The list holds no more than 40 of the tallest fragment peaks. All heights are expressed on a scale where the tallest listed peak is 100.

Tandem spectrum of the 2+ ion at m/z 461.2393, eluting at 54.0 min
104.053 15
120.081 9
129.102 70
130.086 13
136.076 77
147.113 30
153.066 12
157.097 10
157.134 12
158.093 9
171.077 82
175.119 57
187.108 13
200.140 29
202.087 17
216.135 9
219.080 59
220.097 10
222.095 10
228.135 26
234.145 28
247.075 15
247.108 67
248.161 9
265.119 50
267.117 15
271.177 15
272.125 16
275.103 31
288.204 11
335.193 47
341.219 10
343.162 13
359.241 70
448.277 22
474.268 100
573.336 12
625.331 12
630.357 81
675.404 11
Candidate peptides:
1. DMNIITSK 99%
Formula: C38H68N10O14S
Theoretical neutral mass: 920.4637 Da
Precursor mass error: +0.4 ppm
Cleavages seen: 5 of 7
Protein match: FAD:protein FMN transferase (HMPREF0397_1843, D5RF58)
Location: 323-330
Precursor neutral mass: 920.464 Da
Residues the ladder does not order: D1-M2, N3-I4
Fragment ions:
immonium M	104.053
y1-H2O	129.102
y1-NH3	130.086
y1	147.113
y2-H2O	216.135
a2	219.080
y2	234.145
b2	247.075
y3	335.193
int NII	341.219
y4	448.277
y6	675.404
Probably mixed in: EYGVDAIR, 2+, precursor 461.74. Ions: y1 175.119, y2 288.204, y3 359.241, y4 474.268, y5 573.336, y6 630.357

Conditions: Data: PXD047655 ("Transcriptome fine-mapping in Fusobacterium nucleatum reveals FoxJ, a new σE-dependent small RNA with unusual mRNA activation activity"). The sample was taken from Fusobacterium nucleatum subsp. nucleatum ATCC 23726. Digestion: trypsin. Acquisition details: instrument Orbitrap Fusion, fragmentation HCD.